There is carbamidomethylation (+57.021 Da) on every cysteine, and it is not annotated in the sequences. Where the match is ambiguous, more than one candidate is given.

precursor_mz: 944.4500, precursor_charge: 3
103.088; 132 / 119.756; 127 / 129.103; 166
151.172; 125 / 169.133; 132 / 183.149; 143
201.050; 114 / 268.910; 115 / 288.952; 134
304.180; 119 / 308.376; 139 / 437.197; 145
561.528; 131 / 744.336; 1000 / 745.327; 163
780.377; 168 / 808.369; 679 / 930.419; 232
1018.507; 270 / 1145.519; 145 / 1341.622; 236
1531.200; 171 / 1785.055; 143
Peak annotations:
ion	m/z
y1-H2O	129.103
b3	437.197
y6	744.336
b7	808.369
y7	930.419
b9	1018.507
y9	1145.519
y11	1341.622
Proposed peptide: (+26)-CLHSVGQPLTGQGEPVSQWPCNPEK (35%)

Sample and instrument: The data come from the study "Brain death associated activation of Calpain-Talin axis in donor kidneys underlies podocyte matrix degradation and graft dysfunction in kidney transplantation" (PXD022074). The sample derives from Homo sapiens. Sample conditions: run type: fraction series; material: kidney cortex biopsy, pooled; fraction: gel slice 11. Digestion protease: trypsin. The measurements were made on Q Exactive HF.